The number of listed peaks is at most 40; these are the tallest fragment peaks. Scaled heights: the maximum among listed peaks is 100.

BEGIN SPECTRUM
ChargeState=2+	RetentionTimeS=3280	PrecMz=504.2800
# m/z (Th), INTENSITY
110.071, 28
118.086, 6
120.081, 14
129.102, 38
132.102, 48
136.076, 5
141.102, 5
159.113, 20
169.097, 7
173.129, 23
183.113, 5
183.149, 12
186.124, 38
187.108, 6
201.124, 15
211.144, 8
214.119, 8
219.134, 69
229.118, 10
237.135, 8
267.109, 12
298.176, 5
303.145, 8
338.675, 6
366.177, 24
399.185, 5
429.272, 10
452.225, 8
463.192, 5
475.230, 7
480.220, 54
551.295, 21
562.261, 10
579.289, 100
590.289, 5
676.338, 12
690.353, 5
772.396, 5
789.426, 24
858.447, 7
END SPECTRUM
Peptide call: NVEHVPLSL, near certain
Calculated monoisotopic mass: 1006.5447 Da
Precursor error: +0.7 ppm
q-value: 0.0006
Source protein: Proteasome subunit beta type-1 (PSMB1, P20618)
Order taken from the database: N1-V2, E3-H4
Matched peaks: 579.289 -> b5 | 219.134 -> y2 | 480.220 -> b4 | 132.102 -> y1 | 186.124 -> a2 | 110.071 -> Imm-H | 366.177 -> int(VEH) | 789.426 -> b7 | 551.295 -> a5 | 201.124 -> y2-H2O | 676.338 -> b6 | 183.149 -> int(PL-CO) | 267.109 -> int(EH) | 562.261 -> b5-NH3 | 229.118 -> int(VE) | 429.272 -> y4 | 237.135 -> int(HV) | 211.144 -> int(PL) | 214.119 -> b2 | 452.225 -> a4 | 858.447 -> b8-H2O | 338.675 -> b6++ | 772.396 -> b7-NH3 | 463.192 -> b4-NH3 | 298.176 -> int(PLS)

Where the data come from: The study's record names Escherichia coli and Homo sapiens. Recorded for this sample: strain: A549; material: cells. These peptides were analyzed without prior protease digestion. The spectra come from Orbitrap Exploris 480, and fragmentation was by HCD.